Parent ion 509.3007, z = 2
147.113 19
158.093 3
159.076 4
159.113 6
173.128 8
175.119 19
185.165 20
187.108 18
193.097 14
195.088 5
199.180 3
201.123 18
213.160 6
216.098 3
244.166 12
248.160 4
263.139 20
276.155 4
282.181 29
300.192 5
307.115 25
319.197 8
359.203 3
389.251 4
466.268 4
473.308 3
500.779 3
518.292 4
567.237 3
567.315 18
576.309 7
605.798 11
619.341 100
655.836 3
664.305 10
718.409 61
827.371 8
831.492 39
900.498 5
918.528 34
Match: VSLVTETLR (firm)
PTMs: none
Calculated monoisotopic mass: 1016.5866 Da
Precursor error: +0.2 ppm
Share of listed intensity explained: 65%
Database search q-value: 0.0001
Residues the ladder does not order: T7-L8
Fragment assignments:
- 158.09: y1-NH3
- 159.11: a2
- 173.13: int(SL-CO)
- 175.12: y1
- 185.17: int(LV-CO)
- 187.11: b2
- 201.12: int(SL)
- 213.16: int(LV)
- 282.18: b3-H2O
- 300.19: b3
- 389.25: y3
- 518.29: y4
- 619.34: y5
- 718.41: y6
- 831.49: y7
- 918.53: y8

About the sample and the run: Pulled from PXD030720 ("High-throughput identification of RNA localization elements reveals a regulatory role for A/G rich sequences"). The sample analysed here came from Mus musculus. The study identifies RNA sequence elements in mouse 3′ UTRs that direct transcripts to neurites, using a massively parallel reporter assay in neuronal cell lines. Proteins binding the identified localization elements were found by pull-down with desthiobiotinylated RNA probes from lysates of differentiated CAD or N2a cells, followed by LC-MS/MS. Experimental condition: material: RNA pull-down eluate from differentiated neuronal cell lysate; extract: desthiobiotinylated RNA affinity purification. The digestion used trypsin. Instrument | Q Exactive HF. Where isotope peaks gave a fragment's charge, it was converted to its singly charged m/z.